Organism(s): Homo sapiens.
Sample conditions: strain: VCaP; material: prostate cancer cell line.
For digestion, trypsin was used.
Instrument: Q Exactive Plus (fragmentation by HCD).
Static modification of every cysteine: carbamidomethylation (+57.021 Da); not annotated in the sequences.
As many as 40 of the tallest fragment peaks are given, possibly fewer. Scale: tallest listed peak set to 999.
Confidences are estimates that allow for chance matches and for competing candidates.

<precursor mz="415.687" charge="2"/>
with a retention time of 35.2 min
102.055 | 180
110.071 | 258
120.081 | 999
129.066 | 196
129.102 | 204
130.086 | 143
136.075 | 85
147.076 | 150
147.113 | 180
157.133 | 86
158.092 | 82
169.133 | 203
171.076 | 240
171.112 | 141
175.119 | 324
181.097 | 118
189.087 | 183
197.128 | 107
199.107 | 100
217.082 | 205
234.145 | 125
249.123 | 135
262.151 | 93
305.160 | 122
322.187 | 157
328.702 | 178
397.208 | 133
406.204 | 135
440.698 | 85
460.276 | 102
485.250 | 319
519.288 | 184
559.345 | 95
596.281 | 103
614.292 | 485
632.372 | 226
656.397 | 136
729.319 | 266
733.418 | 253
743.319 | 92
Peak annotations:
ion	m/z
y1 +K	147.113
y2 +S	234.145
y4 +HN	485.250
y5 +Q[Deamidated]	614.292
y6 +D	729.319
b2 +TD	217.082
y1-H2O	129.102
y1-NH3	130.086
y5-H2O	596.281
a2	189.087
imm(H)	110.071
Best match: TDQ[Deamidated]HNSK
Certainty: 90%
Also possible: TDQHN[Deamidated]SK, probability 10%
Positional isomers that this scan does not fully resolve.
Intensity explained: 32%; Backbone bonds with an ion: 5 of 6; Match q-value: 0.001; From protein: Semaphorin-3C (SEMA3C, Q99985); Location: 210-216; Species: Homo sapiens; Neutral mass: 829.359 Da; Order taken from the database: H4-N5